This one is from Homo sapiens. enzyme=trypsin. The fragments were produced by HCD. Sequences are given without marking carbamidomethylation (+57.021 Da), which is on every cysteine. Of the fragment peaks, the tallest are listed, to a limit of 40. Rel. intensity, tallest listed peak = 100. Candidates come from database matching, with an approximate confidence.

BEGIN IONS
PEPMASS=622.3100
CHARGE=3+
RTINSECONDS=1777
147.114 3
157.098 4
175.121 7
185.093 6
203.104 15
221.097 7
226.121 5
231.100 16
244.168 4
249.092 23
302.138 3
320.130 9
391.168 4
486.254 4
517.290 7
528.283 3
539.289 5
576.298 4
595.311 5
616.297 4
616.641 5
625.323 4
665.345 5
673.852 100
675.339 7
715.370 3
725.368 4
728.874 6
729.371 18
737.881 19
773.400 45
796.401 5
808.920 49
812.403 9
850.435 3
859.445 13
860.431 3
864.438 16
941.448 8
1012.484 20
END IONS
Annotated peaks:
m/z 157.098: internal-VG
m/z 175.121: y1
m/z 185.093: b2-CH4SO
m/z 203.104: internal-TT
m/z 221.097: a2
m/z 226.121: internal-QP
m/z 231.100: internal-ET
m/z 249.092: b2
m/z 320.130: b3
m/z 391.168: b4
m/z 517.290: y9++
m/z 616.641: parent-NH3+++
m/z 625.323: y11++
m/z 665.345: y12-NH3++
m/z 673.852: y12++
m/z 715.370: y6-NH3
m/z 728.874: y13-H2O++
m/z 729.371: y13-NH3++
m/z 737.881: y13++
m/z 773.400: y14++
m/z 808.920: y15++
m/z 850.435: y16-H2O++
m/z 859.445: y16++
Leading candidate: M[Oxidation]TAAQPSETTVGNMVRR
Estimated confidence: 99%
Modifications: oxidation on M1
Calculated mass: 1863.8931 Da
Precursor mass error: +8.1 ppm
Taxon: Homo sapiens
Precursor neutral mass: 1863.908 Da